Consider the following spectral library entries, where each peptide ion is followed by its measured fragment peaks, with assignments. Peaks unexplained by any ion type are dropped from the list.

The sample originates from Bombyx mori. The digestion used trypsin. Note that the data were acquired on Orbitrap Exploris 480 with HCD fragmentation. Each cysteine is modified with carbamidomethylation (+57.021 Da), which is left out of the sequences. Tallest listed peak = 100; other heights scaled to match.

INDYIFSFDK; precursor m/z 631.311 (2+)
(136.08 62) "immonium Y", (147.11 35) "y(1)", (200.14 18) "a(2)", (202.08 6) "int ND-CO", (207.11 31) "int FS-CO", (211.11 22) "b(2)-NH3",
(217.10 7) "int FS-H2O", (228.14 31) "b(2)", (230.08 21) "int ND", (233.17 15) "int IF-CO", (235.11 20) "int FS", (244.13 8) "y(2)-H2O",
(249.16 10) "int YI-CO", (251.10 13) "int DY-CO", (261.16 12) "int IF", (262.14 38) "y(2)", (277.16 8) "int YI", (279.10 20) "int DY",
(343.16 40) "b(3)", (348.19 7) "int IFS", (350.14 9) "int SFD", (392.18 16) "y(3)-NH3", (393.14 36) "int NDY", (409.21 35) "y(3)",
(478.23 13) "y(4)-H2O", (489.20 9) "b(4)-NH3", (496.24 64) "y(4)", (506.23 15) "b(4)", (625.30 9) "y(5)-H2O", (643.31 100) "y(5)",
(756.40 51) "y(6)", (919.46 31) "y(7)", (1034.49 45) "y(8)", (1131.51 11) "y(9)-NH3", (1148.53 39) "y(9)"
Confidence in the match: very high, 99%

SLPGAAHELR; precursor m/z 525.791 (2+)
(110.07 27) "immonium H", (173.13 79) "a(2)", (175.12 24) "y(1)", (201.12 9) "b(2)", (226.12 18) "int PGA", (288.20 19) "y(2)",
(297.16 7) "int PGAA", (348.69 7) "y(6)++", (377.21 21) "y(7)++", (417.25 8) "y(3)", (425.73 100) "y(8)++", (554.31 23) "y(4)",
(563.26 7) "int PGAAHE", (625.35 18) "y(5)", (696.39 19) "y(6)", (753.41 55) "y(7)", (850.46 69) "y(8)"
Confidence in the match: very high, 99%